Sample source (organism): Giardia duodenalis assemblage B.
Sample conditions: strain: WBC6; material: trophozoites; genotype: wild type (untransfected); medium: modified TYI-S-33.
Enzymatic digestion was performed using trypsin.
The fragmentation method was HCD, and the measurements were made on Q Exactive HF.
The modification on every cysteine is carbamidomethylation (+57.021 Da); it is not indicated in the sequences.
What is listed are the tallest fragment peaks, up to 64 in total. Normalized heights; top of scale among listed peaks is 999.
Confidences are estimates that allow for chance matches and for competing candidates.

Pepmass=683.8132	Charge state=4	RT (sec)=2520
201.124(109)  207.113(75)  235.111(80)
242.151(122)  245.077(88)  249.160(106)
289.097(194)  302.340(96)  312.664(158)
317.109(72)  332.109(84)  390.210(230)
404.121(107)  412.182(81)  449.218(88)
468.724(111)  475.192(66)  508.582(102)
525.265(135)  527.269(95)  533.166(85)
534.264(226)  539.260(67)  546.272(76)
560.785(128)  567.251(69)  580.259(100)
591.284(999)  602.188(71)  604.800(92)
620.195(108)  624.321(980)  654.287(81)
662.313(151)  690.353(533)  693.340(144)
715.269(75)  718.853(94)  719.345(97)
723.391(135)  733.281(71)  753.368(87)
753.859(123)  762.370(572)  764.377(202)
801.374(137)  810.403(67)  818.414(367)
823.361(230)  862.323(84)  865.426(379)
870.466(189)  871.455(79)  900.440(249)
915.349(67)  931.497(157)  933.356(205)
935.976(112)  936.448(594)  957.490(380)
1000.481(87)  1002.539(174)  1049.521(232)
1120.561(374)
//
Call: CQDESLEAYISIDNHSFVPHSAGR (0.99)
Matched intensity: 46% | Backbone bonds with an ion: 18 of 23 | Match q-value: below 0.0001 | Protein: SSU ribosomal protein S7P/S5 (QR46_4271, A0A132NNV5) | Position in protein: 36-59 | Species: Giardia duodenalis | Precursor neutral mass: 2731.224 Da
Ions assigned: int. SL at 201.124; int. DE at 245.077; b2+ at 289.097; y6++ at 312.664; int. DES at 332.109; y4+ at 390.210; b3+ at 404.121; y14+++ at 508.582; y5+ at 527.269; b4+ at 533.166; y10-NH3++ at 539.260; y15+++ at 546.272; b5-H2O+ at 602.188; y11++ at 604.800; b5+ at 620.195; y6+ at 624.321; y12++ at 662.313; b6-H2O+ at 715.269; y13++ at 718.853; y7+ at 723.391; b6+ at 733.281; y14-H2O++ at 753.368; y14-NH3++ at 753.859; y14++ at 762.370; y15-NH3++ at 810.403; b7+ at 862.323; y8+ at 870.466; y16++ at 900.440; b8-H2O+ at 915.349; b8+ at 933.356; y17++ at 935.976; y9+ at 957.490; y18++ at 1000.481